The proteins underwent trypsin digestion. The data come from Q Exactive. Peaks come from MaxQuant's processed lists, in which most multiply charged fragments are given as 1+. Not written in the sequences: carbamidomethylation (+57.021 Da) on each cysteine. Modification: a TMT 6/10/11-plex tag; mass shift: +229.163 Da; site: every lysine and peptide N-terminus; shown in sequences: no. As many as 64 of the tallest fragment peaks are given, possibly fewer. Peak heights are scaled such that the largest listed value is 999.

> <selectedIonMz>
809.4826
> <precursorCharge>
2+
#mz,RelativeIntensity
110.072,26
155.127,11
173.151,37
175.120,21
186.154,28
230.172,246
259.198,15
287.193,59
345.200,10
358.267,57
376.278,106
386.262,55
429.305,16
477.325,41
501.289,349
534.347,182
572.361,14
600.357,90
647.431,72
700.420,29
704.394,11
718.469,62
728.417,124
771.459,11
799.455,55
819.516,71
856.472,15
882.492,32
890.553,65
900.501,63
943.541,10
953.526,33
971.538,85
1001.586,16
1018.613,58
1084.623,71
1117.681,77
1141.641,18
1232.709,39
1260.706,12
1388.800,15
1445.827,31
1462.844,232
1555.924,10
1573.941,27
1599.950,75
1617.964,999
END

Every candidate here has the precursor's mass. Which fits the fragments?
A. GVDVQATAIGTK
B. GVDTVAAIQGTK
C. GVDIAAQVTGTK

It is A, GVDVQATAIGTK.

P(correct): 99%
Annotation:
m/z 230.17: whole tag
m/z 259.20: a1+
m/z 287.19: b1+
m/z 358.27: a2+
m/z 376.28: y1+
m/z 386.26: b2+
m/z 477.33: y2+
m/z 501.29: b3+
m/z 534.35: y3+
m/z 572.36: a4+
m/z 600.36: b4+
m/z 647.43: y4+
m/z 700.42: a5+
m/z 718.47: y5+
m/z 728.42: b5+
m/z 771.46: a6+
m/z 799.46: b6+
m/z 819.52: y6+
m/z 882.49: b7-H2O+
m/z 890.55: y7+
m/z 900.50: b7+
m/z 943.54: a8+
m/z 953.53: b8-H2O+
m/z 971.54: b8+
m/z 1001.59: y8-NH3+
m/z 1018.61: y8+
m/z 1084.62: b9+
m/z 1117.68: y9+
m/z 1141.64: b10+
m/z 1232.71: y10+
m/z 1617.96: precursor+